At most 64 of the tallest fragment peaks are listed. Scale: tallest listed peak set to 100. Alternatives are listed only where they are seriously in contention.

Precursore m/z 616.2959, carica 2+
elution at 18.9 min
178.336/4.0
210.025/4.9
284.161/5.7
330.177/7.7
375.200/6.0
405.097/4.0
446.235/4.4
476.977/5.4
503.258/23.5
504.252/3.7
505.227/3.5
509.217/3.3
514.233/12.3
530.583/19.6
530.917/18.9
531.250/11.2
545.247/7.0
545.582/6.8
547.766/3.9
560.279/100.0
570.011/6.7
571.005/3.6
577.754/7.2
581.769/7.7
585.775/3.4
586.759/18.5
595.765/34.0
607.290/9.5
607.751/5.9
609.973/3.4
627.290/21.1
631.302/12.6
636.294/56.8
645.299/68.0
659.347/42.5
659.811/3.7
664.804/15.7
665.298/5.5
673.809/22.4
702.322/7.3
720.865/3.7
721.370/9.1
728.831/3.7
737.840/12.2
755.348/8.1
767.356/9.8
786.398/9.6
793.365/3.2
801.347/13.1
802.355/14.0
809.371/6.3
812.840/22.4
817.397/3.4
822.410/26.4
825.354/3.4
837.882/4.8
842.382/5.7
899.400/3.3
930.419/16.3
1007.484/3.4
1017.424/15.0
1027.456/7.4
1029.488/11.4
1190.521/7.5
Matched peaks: y_6 767.36; y_7 930.42; y_8 1029.49; b_3-H2O 284.16; parent-H2O^2+ 607.29
Candidates, best first:
  TTVYYDQDVK 0.90
PTMs: none
Chemical formula: C55H82N12O20
Theoretical neutral mass: 1230.5768 Da
Precursor error: +0.3 ppm
Cleavages seen: 3 of 9
Species: Staphylococcus aureus
Observed mass: 1230.577 Da

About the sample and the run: This one is from Staphylococcus aureus. Sample details: strain: USA300 JE2; material: cells; medium: tryptic soy agar with 100 mM MgCl2; time: 24 h growth; extract: streptavidin enrichment of probe-labelled proteins. Peptides were generated by digestion with trypsin. Setup: LTQ Orbitrap, CID.